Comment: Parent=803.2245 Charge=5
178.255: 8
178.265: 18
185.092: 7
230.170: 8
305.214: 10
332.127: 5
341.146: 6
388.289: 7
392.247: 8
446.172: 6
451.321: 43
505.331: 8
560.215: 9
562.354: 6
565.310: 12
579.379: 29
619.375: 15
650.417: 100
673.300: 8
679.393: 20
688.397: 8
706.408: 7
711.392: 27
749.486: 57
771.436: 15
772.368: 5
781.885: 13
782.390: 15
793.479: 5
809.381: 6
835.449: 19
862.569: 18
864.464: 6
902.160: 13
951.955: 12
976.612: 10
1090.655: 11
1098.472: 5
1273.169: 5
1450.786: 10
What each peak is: y4 at 565.31, y6 at 809.38, y9 at 1098.47, y20³⁺ at 864.46, y21³⁺ at 902.16, b1 at 392.25, b2 at 505.33, b3 at 619.38, b4 at 706.41, b5 at 835.45, b4-H2O at 688.40, cleaved tag at 305.21
Sequence: [TMTpro]-SLNSEMDNILANLRLPAK[TMTpro]PEVSSDEDVQYR
ID confidence: probable, 90%
Chemical formula: C160[13C]14H285N43[15N]4O58S; Bond coverage: 10 of 29; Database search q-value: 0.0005; From protein: Trifunctional enzyme subunit alpha, mitochondrial (Hadha, Q8BMS1); Taxon: Mus musculus; Observed mass: 4011.086 Da

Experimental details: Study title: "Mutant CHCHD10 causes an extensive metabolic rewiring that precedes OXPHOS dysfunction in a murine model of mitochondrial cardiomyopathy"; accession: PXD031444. Source organism: Mus musculus. The sample: material: heart. Enzyme: trypsin. MS/MS on Orbitrap Fusion Lumos, fragmentation by HCD.